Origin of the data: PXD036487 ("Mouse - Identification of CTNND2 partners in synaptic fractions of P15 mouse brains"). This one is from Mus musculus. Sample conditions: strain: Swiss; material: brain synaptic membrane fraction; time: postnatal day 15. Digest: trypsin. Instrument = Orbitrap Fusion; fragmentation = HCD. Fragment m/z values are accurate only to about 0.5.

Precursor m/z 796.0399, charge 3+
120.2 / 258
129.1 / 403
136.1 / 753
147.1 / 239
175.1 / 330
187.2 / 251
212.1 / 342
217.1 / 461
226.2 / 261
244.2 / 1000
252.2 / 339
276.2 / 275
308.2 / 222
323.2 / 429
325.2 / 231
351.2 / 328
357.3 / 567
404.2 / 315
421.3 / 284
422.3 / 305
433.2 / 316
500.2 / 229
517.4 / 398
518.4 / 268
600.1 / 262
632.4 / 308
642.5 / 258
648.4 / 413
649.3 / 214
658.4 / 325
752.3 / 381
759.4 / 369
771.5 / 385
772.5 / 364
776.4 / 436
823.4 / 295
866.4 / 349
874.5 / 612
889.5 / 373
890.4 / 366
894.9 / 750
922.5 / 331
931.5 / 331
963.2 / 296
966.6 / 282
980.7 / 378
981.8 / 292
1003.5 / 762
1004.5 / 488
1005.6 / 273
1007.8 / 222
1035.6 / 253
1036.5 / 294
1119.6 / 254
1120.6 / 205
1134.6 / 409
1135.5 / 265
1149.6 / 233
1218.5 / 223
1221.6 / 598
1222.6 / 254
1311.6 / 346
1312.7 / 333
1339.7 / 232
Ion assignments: y1 +K = 147.1, y2 +P = 244.2, y3 +L = 357.3, y6 +TSI = 658.4, y7 +T = 759.4, y8 +D = 874.5, y9 +E = 1003.5, b2 +TD = 217.1, b6 = 752.3, b8 +GI = 922.5, b9 +N = 1036.5, b10 +L = 1149.6, y1-H2O = 129.1, b4-H2O = 433.2, b11-H2O = 1218.5, y2-H2O or b4++ = 226.2, imm. F = 120.2, y9 M+1 = 1004.5
Top candidate: TDFSWDGINLSM[+15.9949]EDTTSILPK, probability 99%
PTMs: oxidation on M12 | Theoretical neutral mass: 2385.1046 Da | Error: -2.8 ppm | Bond coverage: 12 of 20 | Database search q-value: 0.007 | From protein: Protein FAM131B (Fam131b, Q3TY60) | Measured neutral mass: 2385.098 Da | Stretches of unproven order: T1-D2, F3-D6, G7-I8, S11-M12, T16-I18